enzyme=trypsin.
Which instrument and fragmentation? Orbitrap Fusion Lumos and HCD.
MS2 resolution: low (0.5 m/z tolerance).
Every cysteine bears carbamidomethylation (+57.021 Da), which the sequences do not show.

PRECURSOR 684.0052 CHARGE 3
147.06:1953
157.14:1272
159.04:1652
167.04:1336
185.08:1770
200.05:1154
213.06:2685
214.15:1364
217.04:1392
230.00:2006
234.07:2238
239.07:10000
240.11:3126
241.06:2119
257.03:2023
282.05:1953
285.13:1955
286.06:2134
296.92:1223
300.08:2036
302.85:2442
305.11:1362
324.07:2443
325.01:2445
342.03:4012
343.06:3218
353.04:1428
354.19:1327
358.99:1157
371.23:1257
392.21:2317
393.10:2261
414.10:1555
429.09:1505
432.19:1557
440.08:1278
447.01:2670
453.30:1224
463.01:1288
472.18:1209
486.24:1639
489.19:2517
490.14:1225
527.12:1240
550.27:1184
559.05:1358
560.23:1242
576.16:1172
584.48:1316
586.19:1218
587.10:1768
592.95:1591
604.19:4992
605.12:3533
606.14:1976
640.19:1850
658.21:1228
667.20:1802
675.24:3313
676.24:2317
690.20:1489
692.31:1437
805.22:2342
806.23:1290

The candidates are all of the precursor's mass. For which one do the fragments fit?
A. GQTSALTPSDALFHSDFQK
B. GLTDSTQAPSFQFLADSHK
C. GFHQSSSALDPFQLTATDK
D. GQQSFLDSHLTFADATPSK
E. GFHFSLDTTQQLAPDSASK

Option: E; peptide: GFHFSLDTTQQLAPDSASK. b and y ion matches: 2 for A, 3 for B, 3 for C, 4 for D and 11 for E.

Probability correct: 99%
What each peak is:
604.19	y6
342.03	b3
675.24	y7
489.19	b4
324.07	b3-H2O
392.21	y4
234.07	y2
147.06	y1
217.04	y2-NH3
305.11	y3
658.21	y7-NH3
453.30	b8^2+
586.19	y6-H2O
576.16	b5